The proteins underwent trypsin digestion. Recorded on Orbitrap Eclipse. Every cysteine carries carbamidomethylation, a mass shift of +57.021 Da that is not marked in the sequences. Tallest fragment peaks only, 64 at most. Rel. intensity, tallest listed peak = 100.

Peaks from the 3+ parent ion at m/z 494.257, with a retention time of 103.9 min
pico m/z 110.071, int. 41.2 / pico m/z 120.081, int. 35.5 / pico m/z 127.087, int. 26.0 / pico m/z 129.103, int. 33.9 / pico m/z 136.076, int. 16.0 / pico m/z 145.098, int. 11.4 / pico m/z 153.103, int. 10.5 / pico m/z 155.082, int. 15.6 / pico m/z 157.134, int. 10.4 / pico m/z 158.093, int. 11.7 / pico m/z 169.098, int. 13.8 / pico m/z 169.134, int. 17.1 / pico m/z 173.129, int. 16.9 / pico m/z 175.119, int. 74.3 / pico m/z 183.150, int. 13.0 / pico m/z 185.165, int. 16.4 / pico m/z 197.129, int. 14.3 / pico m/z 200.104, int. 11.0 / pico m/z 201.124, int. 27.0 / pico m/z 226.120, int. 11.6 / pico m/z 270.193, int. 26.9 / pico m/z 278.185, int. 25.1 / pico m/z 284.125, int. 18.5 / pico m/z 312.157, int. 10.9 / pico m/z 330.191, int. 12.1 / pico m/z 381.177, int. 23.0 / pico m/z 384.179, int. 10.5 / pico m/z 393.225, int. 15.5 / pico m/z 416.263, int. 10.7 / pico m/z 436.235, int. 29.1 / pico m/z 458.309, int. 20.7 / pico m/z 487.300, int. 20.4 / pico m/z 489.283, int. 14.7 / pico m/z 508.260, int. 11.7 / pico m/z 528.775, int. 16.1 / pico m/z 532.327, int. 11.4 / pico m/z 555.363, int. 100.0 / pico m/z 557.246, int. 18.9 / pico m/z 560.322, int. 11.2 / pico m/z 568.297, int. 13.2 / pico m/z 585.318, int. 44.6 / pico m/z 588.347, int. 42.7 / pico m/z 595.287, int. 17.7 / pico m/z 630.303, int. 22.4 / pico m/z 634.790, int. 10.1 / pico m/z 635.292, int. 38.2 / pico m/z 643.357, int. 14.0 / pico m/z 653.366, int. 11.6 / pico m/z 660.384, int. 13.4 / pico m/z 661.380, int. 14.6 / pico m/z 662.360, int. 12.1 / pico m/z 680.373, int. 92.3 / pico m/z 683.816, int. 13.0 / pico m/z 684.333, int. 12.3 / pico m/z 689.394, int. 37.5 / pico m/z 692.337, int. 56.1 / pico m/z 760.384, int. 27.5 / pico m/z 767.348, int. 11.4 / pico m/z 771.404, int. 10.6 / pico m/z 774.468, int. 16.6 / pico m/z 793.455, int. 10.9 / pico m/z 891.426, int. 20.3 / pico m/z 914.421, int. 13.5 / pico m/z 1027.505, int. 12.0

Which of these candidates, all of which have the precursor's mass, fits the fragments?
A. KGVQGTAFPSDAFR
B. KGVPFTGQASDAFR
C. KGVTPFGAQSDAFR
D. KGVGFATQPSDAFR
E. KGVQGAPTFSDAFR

D (KGVGFATQPSDAFR).

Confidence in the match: confident, 99%
Fragment ions: 120.081 (imm F), 158.093 (y1-NH3), 169.098 (b2-NH3), 175.119 (y1), 393.225 (y3), 489.283 (b5), 508.260 (y4), 532.327 (a6), 560.322 (b6), 595.287 (y5), 643.357 (b7-H2O), 692.337 (y6)
Likely also present: RLPPTDLTTAQLR, charge 3, m/z 494.62; its peaks: 270.193 (b2), 416.263 (y3), 487.300 (y4), 588.347 (y5), 680.373 (b6), 689.394 (y6), 793.455 (b7)